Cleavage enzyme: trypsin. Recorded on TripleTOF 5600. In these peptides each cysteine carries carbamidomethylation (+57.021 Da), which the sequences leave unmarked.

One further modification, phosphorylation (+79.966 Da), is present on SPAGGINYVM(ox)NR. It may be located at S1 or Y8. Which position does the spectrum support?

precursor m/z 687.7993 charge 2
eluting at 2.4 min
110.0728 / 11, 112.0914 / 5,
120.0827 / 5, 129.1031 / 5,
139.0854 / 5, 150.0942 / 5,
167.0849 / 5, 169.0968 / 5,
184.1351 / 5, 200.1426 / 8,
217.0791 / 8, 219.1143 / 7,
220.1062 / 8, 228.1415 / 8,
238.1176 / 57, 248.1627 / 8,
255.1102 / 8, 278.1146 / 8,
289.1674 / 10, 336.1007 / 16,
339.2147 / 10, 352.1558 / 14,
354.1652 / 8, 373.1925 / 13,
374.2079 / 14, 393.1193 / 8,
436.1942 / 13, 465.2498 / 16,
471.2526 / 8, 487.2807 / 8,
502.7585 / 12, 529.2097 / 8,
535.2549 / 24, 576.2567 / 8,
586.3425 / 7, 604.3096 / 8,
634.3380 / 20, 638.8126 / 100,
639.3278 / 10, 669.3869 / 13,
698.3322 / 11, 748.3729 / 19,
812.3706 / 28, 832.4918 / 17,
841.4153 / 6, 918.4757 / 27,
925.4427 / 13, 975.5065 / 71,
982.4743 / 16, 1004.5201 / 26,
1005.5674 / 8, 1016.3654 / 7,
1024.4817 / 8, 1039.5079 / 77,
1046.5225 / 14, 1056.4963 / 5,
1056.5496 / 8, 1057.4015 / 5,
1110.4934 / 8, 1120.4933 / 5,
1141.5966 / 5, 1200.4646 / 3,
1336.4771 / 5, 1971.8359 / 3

b3 at 336.1007, y6 at 812.3706 and y9 at 1039.5079 can be matched with the modification on S1, but not with it on Y8. The site is S1, that is, S(ph)PAGGINYVM(ox)NR.

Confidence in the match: 99%
Peak annotations: 169.0968 (internal PA), 238.1176 (b3-H3PO4), 278.1146 (internal NY), 289.1674 (y2), 336.1007 (b3), 352.1558 (b5-H3PO4), 393.1193 (b4), 436.1942 (y3), 465.2498 (b6-H3PO4), 604.3096 (y11++), 634.3380 (y5-CH4SO), 638.8126 (p-H3PO4++), 698.3322 (y5), 748.3729 (y6-CH4SO), 812.3706 (y6), 841.4153 (b9-H3PO4), 925.4427 (y7), 975.5065 (y9-CH4SO), 982.4743 (y8), 1039.5079 (y9), 1200.4646 (b11)